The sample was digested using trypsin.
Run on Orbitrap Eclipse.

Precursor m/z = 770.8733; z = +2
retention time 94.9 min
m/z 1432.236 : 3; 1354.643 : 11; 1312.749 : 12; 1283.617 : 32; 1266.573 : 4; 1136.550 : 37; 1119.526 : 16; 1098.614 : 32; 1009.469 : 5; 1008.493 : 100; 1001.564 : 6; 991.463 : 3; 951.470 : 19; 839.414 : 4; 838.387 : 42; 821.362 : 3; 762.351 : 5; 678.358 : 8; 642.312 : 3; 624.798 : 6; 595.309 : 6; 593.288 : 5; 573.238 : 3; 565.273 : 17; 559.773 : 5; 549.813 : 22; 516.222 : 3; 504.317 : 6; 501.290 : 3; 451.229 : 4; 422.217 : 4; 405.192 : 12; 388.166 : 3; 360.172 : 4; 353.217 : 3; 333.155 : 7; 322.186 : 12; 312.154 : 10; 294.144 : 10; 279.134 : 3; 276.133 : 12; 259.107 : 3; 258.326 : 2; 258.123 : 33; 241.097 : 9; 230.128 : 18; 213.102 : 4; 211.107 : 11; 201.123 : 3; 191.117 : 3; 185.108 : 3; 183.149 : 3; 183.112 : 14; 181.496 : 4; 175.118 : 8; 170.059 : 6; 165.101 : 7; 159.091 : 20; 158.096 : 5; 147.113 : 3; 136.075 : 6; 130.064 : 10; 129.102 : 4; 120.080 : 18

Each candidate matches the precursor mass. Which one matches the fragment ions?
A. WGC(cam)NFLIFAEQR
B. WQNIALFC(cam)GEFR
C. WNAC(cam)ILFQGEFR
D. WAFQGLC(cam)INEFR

Answer: D

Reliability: secure
Marked peaks: {"Imm-F": 120.08, "Imm-W": 159.09, "y1": 175.12, "a2": 230.13, "b2": 258.12, "FQ internal": 276.13, "y2": 322.19, "FQG internal": 333.16, "C(cam)IN internal": 388.17, "b3": 405.19, "y3": 451.23, "b4-NH3": 516.22, "y9-H2O++": 559.77, "y4": 565.27, "y10++": 642.31, "y5": 678.36, "prec-NH3++": 762.35, "y6-NH3": 821.36, "y6": 838.39, "y7": 951.47, "y8-NH3": 991.46, "y8": 1008.49, "y9-NH3": 1119.53, "y9": 1136.55, "y10": 1283.62, "y11": 1354.64}